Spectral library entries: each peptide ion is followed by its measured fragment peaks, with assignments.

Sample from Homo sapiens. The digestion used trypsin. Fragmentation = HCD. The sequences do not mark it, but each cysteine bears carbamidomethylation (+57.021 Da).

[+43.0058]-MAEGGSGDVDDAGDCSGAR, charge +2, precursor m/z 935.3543
110.651 7
117.271 7
124.279 6
125.557 6
128.204 9
128.926 7
135.320 7
139.555 6
147.058 21 a1+
148.690 8
155.259 6
156.023 7
158.800 8
165.226 7
166.514 13
175.119 10 y1+
176.912 7
218.096 100 a2+
235.265 7
246.091 70 b2+
247.977 7
256.169 8
274.535 8
322.101 7
331.849 7
375.133 30 b3+
390.206 11 y4+
410.848 10
419.912 7
429.090 10
429.770 7
430.997 8
431.556 10
433.121 7
444.540 8
505.449 7
513.353 7
550.240 40 y5+
671.620 6
680.456 7
696.881 7
722.289 34 y7+
761.260 7
793.328 59 y8+
810.023 8
908.356 34 y9+
978.351 6
1009.771 7
1023.378 36 y10+
1122.447 35 y11+
1174.668 8
1240.176 7
1273.744 9
1294.490 26 y13+
1313.394 8
1381.530 15 y14+
1427.498 7
1495.572 13 y16+
1606.117 7
1608.354 9
1624.606 11 y17+
1726.501 9
1837.342 8
1849.751 7
Probability correct: 0.99

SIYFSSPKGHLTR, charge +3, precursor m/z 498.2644
110.071 3 imm H
120.081 8 imm F
128.107 5
129.102 5
136.075 39 imm Y
141.066 3
158.092 9 y1-NH3+
173.128 100 a2+
175.119 8 y1+
186.087 4
201.123 17 b2+
207.112 2 FS-CO internal
209.139 3
217.097 2 FS-H2O internal
226.154 7 PK internal
235.107 2 FS internal
237.134 3
268.139 4
276.166 3 y2+
283.143 28 YF-CO internal
288.202 8
304.129 3
311.138 11 YF internal
319.164 2
349.149 4
356.216 4 y6++
362.202 5
364.185 3 b3+
380.160 3 YFS-H2O internal
389.250 3 y3+
398.170 4 YFS internal
404.742 24 y7++
431.562 2 y11+++
431.896 2 y11+++ iso1
448.258 14 y8++
465.250 5
467.191 2
473.764 3
482.768 5 y9-H2O++
491.774 31 y9++
526.310 4 y4+
547.300 2
548.282 8
556.303 4 y10-H2O++
565.308 41 y10++
575.309 4
583.329 19 y5+
588.319 3
602.314 11
612.344 8
628.827 2
629.327 3
637.833 6 y11-H2O++
646.839 100 y11++
688.387 2
711.424 6 y6+
759.459 5
786.408 2
808.476 27 y7+
810.404 10
858.537 2
891.432 4
895.507 7 y8+
982.540 21 y9+
Probability correct: 0.90

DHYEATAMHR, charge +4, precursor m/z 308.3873
100.076 8
101.071 8
102.055 23 imm E
104.053 11 imm M
110.071 74 imm H
119.049 8
122.084 8
122.097 8
127.086 18
130.065 12
131.081 35
136.075 53 imm Y
137.103 8
137.116 13
145.097 45 AT-CO internal
155.081 13 AT-H2O internal
155.127 10
156.076 7
158.092 7 y1-NH3+
159.076 8
159.091 28
160.088 33
165.076 7
166.061 15
170.059 7
173.091 16 AT internal
175.118 60 y1+
185.127 9
187.071 10
187.084 24
199.180 15
207.124 9
209.139 14
212.128 8
216.132 9
220.621 10
222.112 10 y3++
225.097 19 a2+
235.081 10 b2-H2O+
235.118 20
236.066 16
237.133 8
243.128 14
251.149 7
253.092 100 b2+
257.630 20 y4++
261.138 15
269.106 7 MH internal
269.160 7
290.135 10
295.150 8 y2-NH3+
303.176 8
312.176 49 y2+
357.248 7
373.217 7
398.145 8 b3-H2O+
416.155 46 b3+
440.234 22
443.216 68 y3+
514.253 41 y4+
539.303 32
615.302 7 y5+
652.385 11
797.423 13
Probability correct: 0.99

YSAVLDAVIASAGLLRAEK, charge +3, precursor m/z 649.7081
101.072 6
102.056 12 imm E
104.054 7
110.072 13
119.050 8
120.081 37
129.103 27 y1-H2O+
131.119 9
136.076 100 imm Y
143.119 13 AV-CO internal
171.114 8 AV internal
178.087 9
185.129 5 IA internal
185.165 5
187.145 7
197.130 5
201.125 6 LD-CO internal
215.140 5
223.109 33 a2+
225.124 5
229.119 5 LD internal
233.093 28 b2-H2O+
233.165 6
242.151 9 AGL internal
251.103 18 b2+
258.146 10 y2-H2O+
260.107 9
286.141 10 DAV internal
300.156 12 LDA internal
304.130 35 b3-H2O+
322.141 13 b3+
371.232 7 SAVL internal
393.215 8 a4+
399.226 14 AVLD internal
421.209 5 b4+
470.261 9
557.295 9
564.845 6 y11++
569.330 6
604.392 5
614.379 5 y12++
647.361 6
651.346 7
656.364 9
669.414 5
707.409 15 y14++
707.910 17 y14++ iso1
729.451 5
732.956 6
763.953 28 y15++
764.451 28 y15++ iso1
786.489 16 y7+
813.487 11 y16++
849.006 16 y17++
849.508 19 y17++ iso1
857.528 12 y8+
892.517 12 y18++
893.022 16 y18++ iso1
911.506 5
944.557 27 y9+
1015.593 37 y10+
1083.581 5
1128.681 25 y11+
1227.752 7 y12+
Probability correct: 0.99